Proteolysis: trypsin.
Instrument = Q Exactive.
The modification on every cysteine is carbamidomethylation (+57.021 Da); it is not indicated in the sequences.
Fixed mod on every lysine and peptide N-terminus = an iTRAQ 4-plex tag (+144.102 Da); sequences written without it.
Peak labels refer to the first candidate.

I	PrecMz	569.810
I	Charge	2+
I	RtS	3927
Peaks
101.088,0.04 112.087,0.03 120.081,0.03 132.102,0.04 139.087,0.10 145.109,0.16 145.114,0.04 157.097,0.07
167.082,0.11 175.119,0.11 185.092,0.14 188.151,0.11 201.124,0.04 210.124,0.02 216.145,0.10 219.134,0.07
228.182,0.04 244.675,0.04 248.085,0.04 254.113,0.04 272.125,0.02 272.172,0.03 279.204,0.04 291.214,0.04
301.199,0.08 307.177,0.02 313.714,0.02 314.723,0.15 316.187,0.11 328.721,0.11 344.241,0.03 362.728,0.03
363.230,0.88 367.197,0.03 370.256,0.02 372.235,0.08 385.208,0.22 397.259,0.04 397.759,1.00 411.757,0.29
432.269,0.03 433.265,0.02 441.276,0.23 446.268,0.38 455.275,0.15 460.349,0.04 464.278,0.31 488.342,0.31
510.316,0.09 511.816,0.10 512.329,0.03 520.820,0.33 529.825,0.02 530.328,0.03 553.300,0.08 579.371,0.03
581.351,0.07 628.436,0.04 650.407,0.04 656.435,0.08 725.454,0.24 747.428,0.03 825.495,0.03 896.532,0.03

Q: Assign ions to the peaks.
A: 132.102 y1 +L | 219.134 y2 +S | 316.187 y3 +P | 216.145 b1 +A | 488.342 b2 +K | 656.435 b4 +PA | 328.721 b4^2 | 201.124 y2-H2O | 385.208 y4-H3PO4 | 553.300 y6-H3PO4 | 825.495 y7-H3PO4 | 725.454 b5-H3PO4 | 363.230 b5-H3PO4^2 | 411.757 b6-H3PO4^2 | 455.275 b7-H3PO4^2 | 188.151 a1 | 460.349 a2 | 628.436 a4 | 520.820 prec-H3PO4^2 | 157.097 int(PS-CO) | 167.082 int(PS-H2O) | 185.092 int(PS) | 370.256 int(KP) | 145.109 tag ion

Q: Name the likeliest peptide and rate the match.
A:
1. AKPAS[Phospho]PSL: 0.99

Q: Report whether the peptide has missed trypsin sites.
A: There are none.

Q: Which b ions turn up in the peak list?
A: b1, b2 and b4.